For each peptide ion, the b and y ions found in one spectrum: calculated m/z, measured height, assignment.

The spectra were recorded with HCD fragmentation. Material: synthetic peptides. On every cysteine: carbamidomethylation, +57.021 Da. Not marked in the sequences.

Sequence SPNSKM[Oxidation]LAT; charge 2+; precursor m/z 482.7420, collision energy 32
120.066 = 100.0 y1
185.092 = 47.0 b2
191.103 = 37.0 y2
299.135 = 23.0 b3
331.152 = 21.0 b6²⁺
386.167 = 17.0 b4
387.694 = 30.0 b7²⁺
423.213 = 20.0 b8²⁺
439.226 = 46.0 y8²⁺
514.262 = 33.0 b5
579.317 = 11.0 y5
661.297 = 44.0 b6
666.349 = 22.0 y6
774.381 = 54.0 b7
780.392 = 18.0 y7
845.419 = 11.0 b8

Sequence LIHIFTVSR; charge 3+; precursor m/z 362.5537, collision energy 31
175.119 = 33.0 y1
181.113 = 1.0 y3²⁺
227.175 = 1.0 b2
262.151 = 74.0 y2
361.219 = 55.0 y3
364.234 = 100.0 b3
430.243 = 16.0 y7²⁺
462.267 = 44.0 y4
477.318 = 12.0 b4
609.336 = 38.0 y5
624.387 = 3.0 b5
722.420 = 31.0 y6

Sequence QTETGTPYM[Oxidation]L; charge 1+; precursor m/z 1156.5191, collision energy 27
279.137 = 11.0 y2
442.201 = 4.0 y3
460.204 = 1.0 b4
539.253 = 100.0 y4
618.273 = 6.0 b6
640.301 = 7.0 y5
697.323 = 5.0 y6
798.370 = 6.0 y7
878.389 = 3.0 b8
927.413 = 3.0 y8
1025.424 = 3.0 b9

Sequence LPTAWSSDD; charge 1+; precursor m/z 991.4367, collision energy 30
211.144 = 31.0 b2
249.072 = 18.0 y2
312.192 = 38.0 b3
336.104 = 14.0 y3
383.229 = 100.0 b4
423.136 = 19.0 y4
569.308 = 69.0 b5
609.215 = 37.0 y5
656.340 = 31.0 b6
680.252 = 13.0 y6
858.399 = 28.0 b8
878.353 = 43.0 y8

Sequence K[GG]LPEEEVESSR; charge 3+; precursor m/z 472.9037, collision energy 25
175.119 = 4.0 y1
239.616 = 2.0 y4²⁺
262.151 = 6.0 y2
289.151 = 14.0 y5²⁺
291.666 = 1.0 b4²⁺
349.183 = 40.0 y3
356.187 = 2.0 b5²⁺
356.229 = 20.0 b2
420.709 = 7.0 b6²⁺
453.282 = 4.0 b3
470.243 = 1.0 b7²⁺
478.226 = 100.0 y4
531.241 = 22.0 y9²⁺
577.294 = 41.0 y5
582.325 = 13.0 b4
706.337 = 14.0 y6
711.367 = 24.0 b5
835.379 = 5.0 y7
840.410 = 65.0 b6
939.478 = 6.0 b7
964.422 = 1.0 y8

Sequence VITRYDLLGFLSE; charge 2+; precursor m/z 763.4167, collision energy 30
148.060 = 26.0 y1
213.160 = 4.0 b2
235.092 = 100.0 y2
348.177 = 19.0 y3
470.309 = 4.0 b4
487.787 = 3.0 b8²⁺
495.245 = 2.0 y4
516.298 = 8.0 b9²⁺
552.266 = 3.0 y5
589.832 = 5.0 b10²⁺
633.372 = 2.0 b5
665.350 = 2.0 y6
689.890 = 3.0 b12²⁺
748.399 = 15.0 b6
861.483 = 17.0 b7
974.567 = 33.0 b8
1031.588 = 59.0 b9
1178.657 = 70.0 b10
1291.741 = 30.0 b11
1313.674 = 4.0 y11
1378.773 = 2.0 b12

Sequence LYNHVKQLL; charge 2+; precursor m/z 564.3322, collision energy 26
132.102 = 8.0 y1
245.186 = 26.0 y2
277.155 = 10.0 b2
369.237 = 5.0 y6²⁺
373.245 = 6.0 y3
426.259 = 32.0 y7²⁺
442.243 = 29.0 b7²⁺
498.785 = 100.0 b8²⁺
501.340 = 14.0 y4
507.790 = 28.0 y8²⁺
528.257 = 13.0 b4
600.408 = 9.0 y5
627.325 = 28.0 b5
737.467 = 17.0 y6
755.420 = 16.0 b6
851.510 = 22.0 y7
883.478 = 28.0 b7
996.562 = 12.0 b8

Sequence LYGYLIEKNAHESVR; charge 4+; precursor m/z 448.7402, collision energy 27
175.119 = 17.9 y1
277.155 = 11.9 b2
334.176 = 15.5 b3
361.219 = 8.3 y3
432.574 = 22.6 y11³⁺
470.752 = 20.2 y8²⁺
486.928 = 9.5 y12³⁺
490.262 = 15.5 y4
497.239 = 4.8 b4
505.935 = 100.0 y13³⁺
535.273 = 41.7 y9²⁺
560.290 = 91.7 y14³⁺
591.815 = 67.9 y10²⁺
627.321 = 4.8 y5
648.357 = 50.0 y11²⁺
698.358 = 3.6 y6
729.889 = 16.7 y12²⁺
758.399 = 31.0 y13²⁺
812.401 = 10.7 y7

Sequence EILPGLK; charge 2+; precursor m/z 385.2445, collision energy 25
147.113 = 3.0 y1
207.639 = 8.0 y4²⁺
243.134 = 4.0 b2
260.197 = 2.0 y2
264.181 = 7.0 y5²⁺
317.218 = 10.0 y3
414.271 = 100.0 y4
527.355 = 23.0 y5